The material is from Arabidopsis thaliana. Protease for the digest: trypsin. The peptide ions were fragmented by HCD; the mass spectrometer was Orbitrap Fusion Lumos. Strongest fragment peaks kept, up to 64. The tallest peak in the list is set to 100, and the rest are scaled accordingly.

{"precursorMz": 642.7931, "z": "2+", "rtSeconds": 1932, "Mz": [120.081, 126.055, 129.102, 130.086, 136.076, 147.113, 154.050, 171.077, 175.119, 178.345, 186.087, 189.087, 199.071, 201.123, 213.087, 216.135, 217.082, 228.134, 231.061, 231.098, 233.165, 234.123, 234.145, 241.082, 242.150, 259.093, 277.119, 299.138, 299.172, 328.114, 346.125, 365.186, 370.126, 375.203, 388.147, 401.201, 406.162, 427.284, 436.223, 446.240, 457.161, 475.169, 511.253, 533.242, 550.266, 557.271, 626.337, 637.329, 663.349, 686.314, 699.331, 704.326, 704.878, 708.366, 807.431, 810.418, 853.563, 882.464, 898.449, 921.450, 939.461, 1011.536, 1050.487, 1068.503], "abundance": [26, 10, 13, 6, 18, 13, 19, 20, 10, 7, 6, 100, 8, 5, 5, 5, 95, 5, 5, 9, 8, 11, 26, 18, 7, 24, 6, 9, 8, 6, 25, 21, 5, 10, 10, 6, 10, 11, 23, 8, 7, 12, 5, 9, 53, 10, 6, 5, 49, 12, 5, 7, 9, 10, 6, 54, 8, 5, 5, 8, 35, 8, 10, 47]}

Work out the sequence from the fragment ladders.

The 2+ precursor ion, m/z 642.7931, has neutral mass 1283.572 Da.

We read the y series from the C-terminus, starting from water plus a proton (19.018):
y1 147.113: +128.095 = K
y2 234.145: +87.032 = S
y3 365.186: +131.041 = M
y4 436.223: +71.037 = A
y5 550.266: +114.043 = N
y6 663.349: +113.083 = L/I
y7 810.418: +147.069 = F
y8 939.461: +129.043 = E
y9 1068.503: +129.042 = E
The whole peptide (MH+) lies 216.08 above the last y ion, matching maybe D + T, or E + S; order not shown

Series: b; read from: N-terminus; start: a proton (1.007):
b2 217.082: +216.075 = maybe D + T, or E + S; order not shown
b3 346.125: +129.043 = E
b4 475.169: +129.044 = E

So far the sequence reads [216.075]EEFLNAMSK, with masses in place of the unread parts. Each L may be isoleucine.

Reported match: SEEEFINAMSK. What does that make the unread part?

SE weighs 216.075, for the gap of 216.075.
The peptide's calculated mass is 1283.570 Da.

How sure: firm, 99%
Identified fragments: 147.11 is y1 | 234.15 is y2 | 365.19 is y3 | 436.22 is y4 | 550.27 is y5 | 663.35 is y6 | 810.42 is y7 | 939.46 is y8 | 1068.50 is y9 | 217.08 is b2 | 346.13 is b3 | 475.17 is b4 | 129.10 is y1-H2O | 130.09 is y1-NH3 | 216.14 is y2-H2O | 533.24 is y5-NH3 | 921.45 is y8-H2O | 1050.49 is y9-H2O | 199.07 is b2-H2O | 328.11 is b3-H2O | 457.16 is b4-H2O | 189.09 is a2 | 186.09 is internal NA | 228.13 is internal IN | 231.10 is internal EE-CO | 241.08 is internal EE-H2O | 259.09 is internal EE | 277.12 is internal EF | 299.17 is internal INA | 375.20 is internal FIN | 388.15 is internal EEF-H2O | 406.16 is internal EEF | 446.24 is internal FINA | 120.08 is Imm-F